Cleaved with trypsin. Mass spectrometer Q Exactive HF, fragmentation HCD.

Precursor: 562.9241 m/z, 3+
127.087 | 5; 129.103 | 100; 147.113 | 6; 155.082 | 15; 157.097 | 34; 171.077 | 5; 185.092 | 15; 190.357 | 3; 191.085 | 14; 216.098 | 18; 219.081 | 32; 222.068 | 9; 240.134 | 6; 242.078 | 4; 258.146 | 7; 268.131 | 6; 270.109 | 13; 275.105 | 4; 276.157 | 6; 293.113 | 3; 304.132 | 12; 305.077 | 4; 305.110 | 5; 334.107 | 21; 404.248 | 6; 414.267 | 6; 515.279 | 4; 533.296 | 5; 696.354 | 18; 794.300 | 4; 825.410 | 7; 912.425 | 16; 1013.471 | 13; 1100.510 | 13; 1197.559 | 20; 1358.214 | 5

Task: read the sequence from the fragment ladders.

The precursor ion (m/z 562.9241, charge 3+) has a neutral mass of 1685.750 Da.

y ions, from the C-terminus, starting at water plus a proton (19.018):
y1 147.113: +128.095 = K
y2 276.157: +129.044 = E
y3 404.248: +128.091 = K
y4 533.296: +129.048 = E
y5 696.354: +163.058 = Y
y6 825.410: +129.056 = E
y7 912.425: +87.015 = S
y8 1013.471: +101.046 = T
y9 1100.510: +87.039 = S
y10 1197.559: +97.049 = P
From the final y ion to the full peptide (MH+): 489.20 = a gap (residues unknown)

From a start of one proton (1.007), the b ions read from the N-terminal end:
b? 157.097: +156.090 = maybe R, or G + V; order not shown
b? 304.132: +147.035 = M(+15.99)

Between the cleavages of b 304.132 and y 1197.559, by the precursor mass: 186.07 = maybe W, or A + D, or E + G; order not shown

Combined: (156.090 Da)M(ox)(186.07 Da)PSTSEYEKEK. These steps give only the mass of each gap.

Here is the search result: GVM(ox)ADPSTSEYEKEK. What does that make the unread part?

- GV: calculated 156.090, observed 156.090
- AD: calculated 186.064, observed 186.07
Whole peptide: calculated 1685.745 Da, measured 1685.750.

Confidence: high
Ion assignments: 129.103 -> a2 | 157.097 -> b2 | 219.081 -> int. M(ox)A | 334.107 -> int. M(ox)AD | 1197.559 -> y10 | 696.354 -> y5 | 912.425 -> y7 | 185.092 -> int. PS | 191.085 -> int. M(ox)A-CO | 1100.510 -> y9 | 1013.471 -> y8 | 304.132 -> b3 | 258.146 -> y2-H2O | 825.410 -> y6 | 240.134 -> b3-CH4SO | 276.157 -> y2 | 147.113 -> y1 | 404.248 -> y3 | 533.296 -> y4 | 515.279 -> y4-H2O | 293.113 -> int. EY